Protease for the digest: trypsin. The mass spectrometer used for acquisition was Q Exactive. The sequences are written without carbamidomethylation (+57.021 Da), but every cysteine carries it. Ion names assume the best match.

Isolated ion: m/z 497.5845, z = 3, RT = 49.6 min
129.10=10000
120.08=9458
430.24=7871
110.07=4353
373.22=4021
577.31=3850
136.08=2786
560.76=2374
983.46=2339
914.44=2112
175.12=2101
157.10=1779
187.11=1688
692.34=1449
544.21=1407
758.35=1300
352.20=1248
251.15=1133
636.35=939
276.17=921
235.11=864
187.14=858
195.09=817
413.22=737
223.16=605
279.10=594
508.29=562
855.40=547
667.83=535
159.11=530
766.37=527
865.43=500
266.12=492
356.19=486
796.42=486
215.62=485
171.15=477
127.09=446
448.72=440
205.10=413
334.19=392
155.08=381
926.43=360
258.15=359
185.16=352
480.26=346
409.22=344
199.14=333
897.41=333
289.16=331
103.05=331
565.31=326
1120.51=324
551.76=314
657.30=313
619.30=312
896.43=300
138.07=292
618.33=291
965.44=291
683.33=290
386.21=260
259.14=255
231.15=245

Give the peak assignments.
a2+	129.10
imm(F)	120.08
y4+	430.24
imm(H)	110.07
y3+	373.22
y5+	577.31
imm(Y)	136.08
y10++	560.76
y9+	983.46
b9+	914.44
y1+	175.12
b2+	157.10
y3++	187.11
y6+	692.34
internal-TLH	352.20
internal-LH	251.15
b7+	636.35
y2+	276.17
internal-AY	235.11
internal-HG	195.09
y4-NH3+	413.22
internal-LH-CO	223.16
internal-YD	279.10
b5+	508.29
y7+	855.40
y12++	667.83
internal-HGA	266.12
y3-NH3+	356.19
y4++	215.62
internal-GP-CO	127.09
b9-H2O++	448.72
internal-FG	205.10
internal-TLH-H2O	334.19
internal-GP	155.08
y8+	926.43
b3+	258.15
internal-TLHG	409.22
y5++	289.16
b6+	565.31
y10+	1120.51
y10-H2O++	551.76
b9-H2O+	896.43
b7-H2O+	618.33
y2-NH3+	259.14

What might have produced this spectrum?
GVTLHGAYDFGPTR (0.99)

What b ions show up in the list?
b2, b3, b5, b6, b7 and b9.

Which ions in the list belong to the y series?
y1, y2, y3, y4, y5, y6, y7, y8, y9, y10 and y12.

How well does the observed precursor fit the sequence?
m/z calculated: 497.5844. Resulting error: +0.2 ppm.

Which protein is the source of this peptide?
TonB-dependent receptor (Pden_2610, A1B5A3), residues 515 to 528.